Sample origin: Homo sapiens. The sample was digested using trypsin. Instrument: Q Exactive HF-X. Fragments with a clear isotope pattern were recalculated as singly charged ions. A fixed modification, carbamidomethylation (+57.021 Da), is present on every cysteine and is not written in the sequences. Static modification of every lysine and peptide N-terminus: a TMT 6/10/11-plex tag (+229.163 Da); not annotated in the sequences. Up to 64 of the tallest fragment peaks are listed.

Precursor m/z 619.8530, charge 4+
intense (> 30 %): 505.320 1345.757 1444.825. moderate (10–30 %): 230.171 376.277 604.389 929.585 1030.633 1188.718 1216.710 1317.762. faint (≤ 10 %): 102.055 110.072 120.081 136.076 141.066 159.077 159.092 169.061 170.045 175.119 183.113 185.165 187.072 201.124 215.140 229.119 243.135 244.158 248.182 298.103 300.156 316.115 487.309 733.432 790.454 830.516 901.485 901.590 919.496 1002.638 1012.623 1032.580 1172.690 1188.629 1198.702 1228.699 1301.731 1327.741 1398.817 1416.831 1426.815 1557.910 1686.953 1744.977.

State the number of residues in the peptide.
The peptide has 15 residues.

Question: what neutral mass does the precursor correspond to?
Mass (neutral) 2475.383 Da, computed as (m/z − 1.00728) × 4.

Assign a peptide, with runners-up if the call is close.
NKEVTWEVLEGEVEK
Confidence: firm

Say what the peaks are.
1345.757 b7; 1444.825 b8; 505.320 y2; 376.277 y1; 1030.633 b5; 1216.710 b6; 1317.762 a7; 230.171 tag ion; 604.389 y3; 1188.718 a6; 929.585 b4; 102.055 imm E; 830.516 b3; 790.454 y5; 159.092 imm W; 1557.910 b9; 187.072 int EG; 1012.623 b5-H2O; 487.309 y2-H2O; 1198.702 b6-H2O; 1416.831 a8; 919.496 y6; 243.135 int LE; 183.113 int VT-H2O; 1686.953 b10; 201.124 int VT; 901.590 a4; 298.103 int EGE-H2O; 733.432 y4; 229.119 int EV; 1327.741 b7-H2O; 159.077 int EG-CO; 1002.638 a5; 1426.815 b8-H2O; 215.140 int LE-CO; 300.156 int LEG; 169.061 int EG-H2O; 244.158 y2-H2O^2; 316.115 int EGE; 901.485 y6-H2O; 1032.580 y7

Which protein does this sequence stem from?
Lupus La protein (SSB, P05455), residues 298 to 312.

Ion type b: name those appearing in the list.
b3, b4, b5, b6, b7, b8, b9 and b10.